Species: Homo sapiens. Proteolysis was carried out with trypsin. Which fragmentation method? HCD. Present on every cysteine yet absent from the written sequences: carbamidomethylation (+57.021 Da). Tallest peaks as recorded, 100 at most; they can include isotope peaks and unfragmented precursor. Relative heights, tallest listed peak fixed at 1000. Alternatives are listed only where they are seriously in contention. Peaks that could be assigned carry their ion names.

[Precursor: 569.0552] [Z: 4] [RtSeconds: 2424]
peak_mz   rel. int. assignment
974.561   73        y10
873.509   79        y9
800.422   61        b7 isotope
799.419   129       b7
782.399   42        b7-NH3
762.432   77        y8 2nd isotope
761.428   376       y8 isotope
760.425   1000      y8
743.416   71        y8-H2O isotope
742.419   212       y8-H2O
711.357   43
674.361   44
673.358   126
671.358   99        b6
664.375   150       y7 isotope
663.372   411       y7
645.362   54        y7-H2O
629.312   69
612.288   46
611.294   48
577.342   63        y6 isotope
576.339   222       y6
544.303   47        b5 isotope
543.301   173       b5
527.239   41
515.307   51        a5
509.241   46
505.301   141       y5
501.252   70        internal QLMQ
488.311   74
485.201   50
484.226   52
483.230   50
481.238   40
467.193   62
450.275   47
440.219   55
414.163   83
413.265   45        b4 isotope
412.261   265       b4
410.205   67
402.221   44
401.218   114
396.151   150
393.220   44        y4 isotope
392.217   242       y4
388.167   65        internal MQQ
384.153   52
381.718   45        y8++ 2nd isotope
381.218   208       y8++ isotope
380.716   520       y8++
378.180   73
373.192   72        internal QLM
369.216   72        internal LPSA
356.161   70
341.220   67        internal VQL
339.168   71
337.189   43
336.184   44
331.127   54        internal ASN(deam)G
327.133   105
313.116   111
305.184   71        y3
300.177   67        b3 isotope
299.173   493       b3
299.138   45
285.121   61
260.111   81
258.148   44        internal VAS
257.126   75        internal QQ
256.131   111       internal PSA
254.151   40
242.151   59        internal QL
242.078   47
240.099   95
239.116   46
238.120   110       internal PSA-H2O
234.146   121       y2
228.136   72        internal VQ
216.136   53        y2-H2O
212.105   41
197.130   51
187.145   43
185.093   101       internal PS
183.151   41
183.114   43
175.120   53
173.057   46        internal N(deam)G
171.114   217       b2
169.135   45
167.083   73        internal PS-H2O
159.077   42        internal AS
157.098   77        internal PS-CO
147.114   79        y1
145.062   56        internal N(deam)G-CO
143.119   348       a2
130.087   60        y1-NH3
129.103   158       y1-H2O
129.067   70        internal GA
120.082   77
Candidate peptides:
- AVQLMQQVASN(deam)GATLPSALSASK (confident)
Molecular formula: C96H165N27O34S | Calculated monoisotopic mass: 2272.1733 Da | Precursor error: +8.1 ppm | Backbone bonds with an ion: 16 of 22 | Protein: BAR/IMD domain-containing adapter protein 2 (BAIAP2, Q9UQB8) | Protein positions: 240-262 | Order not fixed by the main ion series: A1-V2, V8-A13